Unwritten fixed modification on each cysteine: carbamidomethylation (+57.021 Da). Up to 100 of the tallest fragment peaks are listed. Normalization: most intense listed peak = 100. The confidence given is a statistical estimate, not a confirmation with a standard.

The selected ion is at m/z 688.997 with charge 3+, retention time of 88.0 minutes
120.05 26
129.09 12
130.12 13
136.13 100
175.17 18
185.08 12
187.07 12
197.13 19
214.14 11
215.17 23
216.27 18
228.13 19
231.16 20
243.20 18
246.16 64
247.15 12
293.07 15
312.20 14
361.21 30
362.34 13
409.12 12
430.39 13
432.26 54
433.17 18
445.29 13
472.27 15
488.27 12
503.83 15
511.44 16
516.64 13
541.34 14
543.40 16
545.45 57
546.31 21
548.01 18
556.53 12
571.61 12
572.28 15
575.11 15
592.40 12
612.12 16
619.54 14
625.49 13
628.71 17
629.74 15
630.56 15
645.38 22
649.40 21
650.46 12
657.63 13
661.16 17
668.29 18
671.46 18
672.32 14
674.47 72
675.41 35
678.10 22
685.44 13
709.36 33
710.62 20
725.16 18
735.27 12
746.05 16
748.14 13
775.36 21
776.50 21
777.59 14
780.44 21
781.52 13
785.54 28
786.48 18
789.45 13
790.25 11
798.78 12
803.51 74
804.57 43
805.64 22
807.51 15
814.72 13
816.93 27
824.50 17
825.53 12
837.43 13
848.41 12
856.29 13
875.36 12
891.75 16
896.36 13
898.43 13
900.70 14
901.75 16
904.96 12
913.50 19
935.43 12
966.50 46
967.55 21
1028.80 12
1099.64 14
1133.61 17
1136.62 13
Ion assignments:
175.17,y1
246.16,y2
361.21,y3
432.26,y4
545.45,y5
674.47,y6
803.51,y7
966.50,y8
243.20,b2
685.44,b6
913.50,b8
1099.64,b10
780.44,b7-18
215.17,a2
136.13,Y immonium
433.17,y4 isotope
546.31,y5 isotope
675.41,y6 isotope
781.52,b7-18 isotope
804.57,y7 isotope
967.55,y8 isotope
Rank 1: ELLNSQLN(+0.98)DAYEELADAR [0.65] / ELLN(+0.98)SQLNDAYEELADAR [0.20] / ELLNSQ(+0.98)LNDAYEELADAR [0.05]
Protein match: Uncharacterized protein (TGME49_222350, S8GJP0) | Position in protein: 93-110 | Protein's organism: Toxoplasma gondii | Precursor neutral mass: 2063.969 Da

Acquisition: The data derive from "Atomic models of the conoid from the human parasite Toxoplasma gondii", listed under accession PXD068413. Species: Toxoplasma gondii. Proteins were subjected to digestion with trypsin. Recorded on Orbitrap Eclipse. Expect fragment mass errors of up to 0.5 m/z.